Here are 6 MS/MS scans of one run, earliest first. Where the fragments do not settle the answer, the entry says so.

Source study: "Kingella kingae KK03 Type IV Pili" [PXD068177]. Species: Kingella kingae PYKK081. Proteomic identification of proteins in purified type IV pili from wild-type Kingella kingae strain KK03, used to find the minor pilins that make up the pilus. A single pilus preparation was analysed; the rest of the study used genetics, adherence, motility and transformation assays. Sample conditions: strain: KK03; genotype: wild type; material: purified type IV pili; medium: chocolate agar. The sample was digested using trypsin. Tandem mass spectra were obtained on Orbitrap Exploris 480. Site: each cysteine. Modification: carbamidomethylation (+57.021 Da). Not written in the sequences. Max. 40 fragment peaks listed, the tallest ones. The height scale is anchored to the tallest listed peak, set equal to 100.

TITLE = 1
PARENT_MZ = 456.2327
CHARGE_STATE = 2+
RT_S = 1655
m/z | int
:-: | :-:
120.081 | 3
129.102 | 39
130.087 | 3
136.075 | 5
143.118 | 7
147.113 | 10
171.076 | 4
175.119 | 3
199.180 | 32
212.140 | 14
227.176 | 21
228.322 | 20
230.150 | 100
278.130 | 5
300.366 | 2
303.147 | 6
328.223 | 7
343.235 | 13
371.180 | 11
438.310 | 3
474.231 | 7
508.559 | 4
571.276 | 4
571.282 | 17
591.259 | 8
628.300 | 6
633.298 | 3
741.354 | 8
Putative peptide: unidentified

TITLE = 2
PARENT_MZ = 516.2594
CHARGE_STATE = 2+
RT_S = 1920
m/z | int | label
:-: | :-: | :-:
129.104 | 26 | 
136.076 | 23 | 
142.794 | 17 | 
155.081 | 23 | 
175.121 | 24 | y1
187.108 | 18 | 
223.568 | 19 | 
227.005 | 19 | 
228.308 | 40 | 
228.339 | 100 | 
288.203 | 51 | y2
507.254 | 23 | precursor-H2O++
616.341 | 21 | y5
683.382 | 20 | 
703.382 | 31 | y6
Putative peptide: QAESVNDLR (probable, 90%)
PTMs: none; Calculated monoisotopic mass: 1030.5043 Da; Organism: Kingella kingae

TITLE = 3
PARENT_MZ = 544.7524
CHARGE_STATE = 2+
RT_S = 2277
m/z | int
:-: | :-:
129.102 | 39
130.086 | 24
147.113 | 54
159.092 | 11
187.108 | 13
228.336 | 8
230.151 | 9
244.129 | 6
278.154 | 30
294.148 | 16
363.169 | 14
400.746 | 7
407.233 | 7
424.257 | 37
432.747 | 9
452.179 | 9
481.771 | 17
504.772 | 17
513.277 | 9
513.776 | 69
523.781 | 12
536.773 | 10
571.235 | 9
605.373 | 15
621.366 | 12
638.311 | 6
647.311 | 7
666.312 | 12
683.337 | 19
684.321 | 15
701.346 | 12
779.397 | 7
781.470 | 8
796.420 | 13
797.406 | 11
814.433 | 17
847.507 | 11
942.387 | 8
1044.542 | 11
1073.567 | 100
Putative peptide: not identified

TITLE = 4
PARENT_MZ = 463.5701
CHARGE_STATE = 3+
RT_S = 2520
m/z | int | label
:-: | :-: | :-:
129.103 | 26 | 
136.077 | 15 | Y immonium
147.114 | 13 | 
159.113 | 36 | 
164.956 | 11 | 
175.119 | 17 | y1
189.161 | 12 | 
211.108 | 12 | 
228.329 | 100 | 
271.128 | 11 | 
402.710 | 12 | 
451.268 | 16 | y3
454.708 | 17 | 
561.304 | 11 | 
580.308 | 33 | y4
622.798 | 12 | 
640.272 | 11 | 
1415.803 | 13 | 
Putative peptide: KWHEEVEIYR (probable, 90%)
PTMs: none; Calculated monoisotopic mass: 1387.6884 Da; Organism: Bos taurus

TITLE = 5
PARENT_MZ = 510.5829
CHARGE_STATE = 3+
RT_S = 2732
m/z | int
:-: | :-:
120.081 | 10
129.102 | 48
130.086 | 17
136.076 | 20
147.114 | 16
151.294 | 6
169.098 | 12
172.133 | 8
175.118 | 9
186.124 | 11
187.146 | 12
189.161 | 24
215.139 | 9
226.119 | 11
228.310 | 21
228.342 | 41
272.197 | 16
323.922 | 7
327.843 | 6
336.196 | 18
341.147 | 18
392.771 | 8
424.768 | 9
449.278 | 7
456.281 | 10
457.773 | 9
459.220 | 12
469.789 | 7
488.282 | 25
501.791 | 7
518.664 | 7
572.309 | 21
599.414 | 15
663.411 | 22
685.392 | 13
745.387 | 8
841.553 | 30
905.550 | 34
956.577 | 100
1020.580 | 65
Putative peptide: no confident match

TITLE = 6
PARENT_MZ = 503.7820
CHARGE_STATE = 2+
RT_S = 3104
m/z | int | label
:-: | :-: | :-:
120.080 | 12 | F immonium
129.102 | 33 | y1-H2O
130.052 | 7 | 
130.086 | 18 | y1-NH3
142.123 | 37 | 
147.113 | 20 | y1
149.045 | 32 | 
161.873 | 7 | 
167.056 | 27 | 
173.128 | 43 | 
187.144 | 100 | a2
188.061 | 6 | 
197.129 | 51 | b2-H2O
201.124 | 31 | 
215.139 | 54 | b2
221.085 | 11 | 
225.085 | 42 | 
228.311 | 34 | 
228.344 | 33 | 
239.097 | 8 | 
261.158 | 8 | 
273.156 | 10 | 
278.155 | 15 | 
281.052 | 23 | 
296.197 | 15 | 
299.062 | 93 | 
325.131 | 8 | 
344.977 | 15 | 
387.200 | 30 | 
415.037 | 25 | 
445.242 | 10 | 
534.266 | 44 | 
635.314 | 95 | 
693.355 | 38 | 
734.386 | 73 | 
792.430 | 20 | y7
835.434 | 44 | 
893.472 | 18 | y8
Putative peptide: ITLEQAGFK (favoured, 65%); alternatively none of these (outside chance, 35%)